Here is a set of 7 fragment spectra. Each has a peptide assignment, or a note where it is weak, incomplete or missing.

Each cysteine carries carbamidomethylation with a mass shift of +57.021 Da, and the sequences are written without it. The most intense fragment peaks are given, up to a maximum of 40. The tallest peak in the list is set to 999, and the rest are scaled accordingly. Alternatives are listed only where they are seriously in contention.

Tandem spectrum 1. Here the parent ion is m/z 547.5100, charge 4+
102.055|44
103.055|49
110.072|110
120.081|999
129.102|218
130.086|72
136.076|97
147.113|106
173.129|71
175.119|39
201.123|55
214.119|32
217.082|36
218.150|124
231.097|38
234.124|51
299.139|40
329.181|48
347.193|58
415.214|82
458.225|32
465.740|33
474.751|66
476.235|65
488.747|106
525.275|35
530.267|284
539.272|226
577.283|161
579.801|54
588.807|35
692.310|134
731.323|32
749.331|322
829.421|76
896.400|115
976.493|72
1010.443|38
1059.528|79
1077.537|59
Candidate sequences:
1) KLYHSEAFTVNFGDTEEAK with an M+1 precursor (45%)
2) KLYHSEAFTVN[Deamidated]FGDTEEAK (45%)
Peak labels, assuming the first: 102.055 -> imm E, 110.072 -> imm H, 120.081 -> imm F, 129.102 -> y_1-H2O, 130.086 -> y_1-NH3, 136.076 -> imm Y, 147.113 -> y_1, 201.123 -> y_2-NH3, 214.119 -> VN internal, 217.082 -> SE internal, 218.150 -> y_2, 231.097 -> TE internal, 329.181 -> y_3-H2O, 347.193 -> y_3, 415.214 -> b_7++, 458.225 -> y_4-H2O, 476.235 -> y_4, 488.747 -> b_8++, 530.267 -> b_9-H2O++, 539.272 -> b_9++, 577.283 -> y_5, 579.801 -> b_10-H2O++, 588.807 -> b_10++, 692.310 -> y_6, 731.323 -> y_7-H2O, 749.331 -> y_7, 829.421 -> b_7, 896.400 -> y_8, 976.493 -> b_8, 1010.443 -> y_9, 1059.528 -> b_9-H2O, 1077.537 -> b_9

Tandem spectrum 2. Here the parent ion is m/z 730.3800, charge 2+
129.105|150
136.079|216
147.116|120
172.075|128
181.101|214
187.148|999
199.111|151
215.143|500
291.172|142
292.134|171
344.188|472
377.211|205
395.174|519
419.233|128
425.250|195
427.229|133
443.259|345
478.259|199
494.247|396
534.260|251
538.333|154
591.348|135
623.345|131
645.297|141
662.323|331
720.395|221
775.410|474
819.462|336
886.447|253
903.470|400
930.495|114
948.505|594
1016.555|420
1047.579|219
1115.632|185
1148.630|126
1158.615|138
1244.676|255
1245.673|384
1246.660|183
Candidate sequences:
1) TIEVLQLQDQGSK with an M+1 precursor (90%)
Peak labels: 129.105 -> y_1-H2O, 147.116 -> y_1, 187.148 -> a_2, 215.143 -> b_2, 291.172 -> y_3, 344.188 -> b_3, 419.233 -> y_4, 425.250 -> b_4-H2O, 443.259 -> b_4, 534.260 -> y_5, 538.333 -> b_5-H2O, 645.297 -> y_6-NH3, 662.323 -> y_6, 775.410 -> y_7, 886.447 -> y_8-NH3, 903.470 -> y_8, 1016.555 -> y_9, 1115.632 -> y_10, 1244.676 -> y_11, 1245.673 -> y_11 isotope

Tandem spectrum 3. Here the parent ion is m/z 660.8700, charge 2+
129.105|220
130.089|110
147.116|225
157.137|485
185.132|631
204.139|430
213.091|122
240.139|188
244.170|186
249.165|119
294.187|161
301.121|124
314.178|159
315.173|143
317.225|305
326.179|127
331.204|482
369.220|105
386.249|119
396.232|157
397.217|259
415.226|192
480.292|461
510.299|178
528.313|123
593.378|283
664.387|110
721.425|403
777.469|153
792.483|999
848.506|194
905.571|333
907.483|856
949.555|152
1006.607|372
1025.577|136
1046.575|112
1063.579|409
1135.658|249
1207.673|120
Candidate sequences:
1) LAETLAQIYLGK with an M+1 precursor (90%)
Peak labels: 129.105 -> y_1-H2O, 130.089 -> y_1-NH3, 147.116 -> y_1, 157.137 -> a_2, 185.132 -> b_2, 204.139 -> y_2, 314.178 -> b_3, 317.225 -> y_3, 397.217 -> b_4-H2O, 415.226 -> b_4, 480.292 -> y_4, 510.299 -> b_5-H2O, 528.313 -> b_5, 593.378 -> y_5, 792.483 -> y_7, 1006.607 -> y_9, 1135.658 -> y_10

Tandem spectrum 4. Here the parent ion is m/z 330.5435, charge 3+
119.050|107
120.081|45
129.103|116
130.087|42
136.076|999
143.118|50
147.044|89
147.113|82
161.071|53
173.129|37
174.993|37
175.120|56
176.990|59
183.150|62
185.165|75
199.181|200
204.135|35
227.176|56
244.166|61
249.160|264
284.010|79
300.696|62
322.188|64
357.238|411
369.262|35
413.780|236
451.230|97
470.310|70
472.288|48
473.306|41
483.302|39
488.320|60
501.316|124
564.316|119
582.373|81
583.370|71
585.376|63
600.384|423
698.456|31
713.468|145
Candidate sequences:
1) YLLVRTPK (99%)
Peak labels: 129.103 -> y_1-H2O, 130.087 -> y_1-NH3, 136.076 -> imm Y, 147.113 -> y_1, 199.181 -> LL-CO internal, 227.176 -> LL internal, 244.166 -> y_2, 249.160 -> a_2, 300.696 -> y_5++, 357.238 -> y_6++, 369.262 -> LVR internal, 413.780 -> y_7++, 470.310 -> LVRT internal, 483.302 -> y_4-H2O, 501.316 -> y_4, 582.373 -> y_5-H2O, 600.384 -> y_5, 713.468 -> y_6

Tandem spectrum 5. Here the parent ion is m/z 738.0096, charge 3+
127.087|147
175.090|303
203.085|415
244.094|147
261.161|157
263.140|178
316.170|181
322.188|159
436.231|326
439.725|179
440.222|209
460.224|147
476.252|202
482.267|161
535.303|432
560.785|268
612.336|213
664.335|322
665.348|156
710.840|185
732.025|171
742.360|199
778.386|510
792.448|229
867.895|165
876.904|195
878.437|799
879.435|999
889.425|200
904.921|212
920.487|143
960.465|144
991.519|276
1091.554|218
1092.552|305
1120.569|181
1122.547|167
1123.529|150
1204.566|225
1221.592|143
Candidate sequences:
1) AMLSGPGQFAENETNEVNFR with an M+1 precursor (80%)
2) AMLSGPGQFAEN[Deamidated]ETNEVNFR (5%)
Peak labels, assuming the first: 175.090 -> a_2, 203.085 -> b_2, 244.094 -> EN internal, 316.170 -> b_3, 322.188 -> y_2, 436.231 -> y_3, 440.222 -> y_7++, 460.224 -> b_5, 535.303 -> y_4, 742.360 -> b_8, 778.386 -> y_6, 867.895 -> y_15-NH3++, 879.435 -> y_7, 889.425 -> b_9, 904.921 -> y_16++, 960.465 -> b_10

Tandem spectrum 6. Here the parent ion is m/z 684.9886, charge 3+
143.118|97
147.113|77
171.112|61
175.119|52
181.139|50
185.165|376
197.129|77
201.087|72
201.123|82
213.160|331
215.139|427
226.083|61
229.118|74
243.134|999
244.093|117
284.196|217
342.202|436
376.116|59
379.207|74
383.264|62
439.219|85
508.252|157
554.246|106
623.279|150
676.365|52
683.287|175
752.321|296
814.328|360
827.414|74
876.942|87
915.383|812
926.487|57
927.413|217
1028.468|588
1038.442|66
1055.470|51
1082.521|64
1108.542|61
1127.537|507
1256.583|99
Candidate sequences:
1) VLAVN[Deamidated]QENEQLMEDYEK (35%)
2) VLAVNQEN[Deamidated]EQLMEDYEK (25%)
3) VLAVNQ[Deamidated]ENEQLMEDYEK (25%)
4) VLAVNQENEQLMEDYEK with an M+1 precursor (10%)
Peak labels, assuming the first: 147.113 -> y_1, 185.165 -> a_2, 213.160 -> b_2, 284.196 -> b_3, 376.116 -> MED internal, 383.264 -> b_4, 439.219 -> y_3, 554.246 -> y_4, 683.287 -> y_5, 814.328 -> y_6, 927.413 -> y_7, 1038.442 -> y_8-NH3, 1055.470 -> y_8

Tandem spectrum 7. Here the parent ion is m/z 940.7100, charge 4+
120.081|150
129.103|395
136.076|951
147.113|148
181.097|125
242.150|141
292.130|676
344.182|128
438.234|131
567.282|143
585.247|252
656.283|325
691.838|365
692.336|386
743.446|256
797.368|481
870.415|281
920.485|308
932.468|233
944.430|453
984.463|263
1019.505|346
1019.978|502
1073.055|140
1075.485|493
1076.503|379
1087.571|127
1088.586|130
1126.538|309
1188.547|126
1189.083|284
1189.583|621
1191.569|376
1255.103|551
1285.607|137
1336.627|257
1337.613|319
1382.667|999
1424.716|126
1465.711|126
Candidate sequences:
1) YQKPIIQSEYGAETIAGFHQDPPLMFTEEYQK with an M+1 precursor (90%)
Peak labels: 120.081 -> imm F, 129.103 -> y_1-H2O, 136.076 -> imm Y, 147.113 -> y_1, 242.150 -> IQ internal, 292.130 -> b_2, 344.182 -> ETI internal, 438.234 -> y_3, 567.282 -> y_4, 691.838 -> y_11++, 692.336 -> y_11++ isotope, 743.446 -> b_6, 797.368 -> y_6, 944.430 -> y_7, 1075.485 -> y_8, 1087.571 -> b_9, 1126.538 -> y_19++, 1188.547 -> y_9, 1189.083 -> b_21++, 1189.583 -> b_21++ isotope, 1255.103 -> y_22++, 1285.607 -> y_10, 1336.627 -> y_23++, 1382.667 -> y_11

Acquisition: Species sampled: Homo sapiens. The proteins underwent trypsin digestion. Dissociation method: HCD.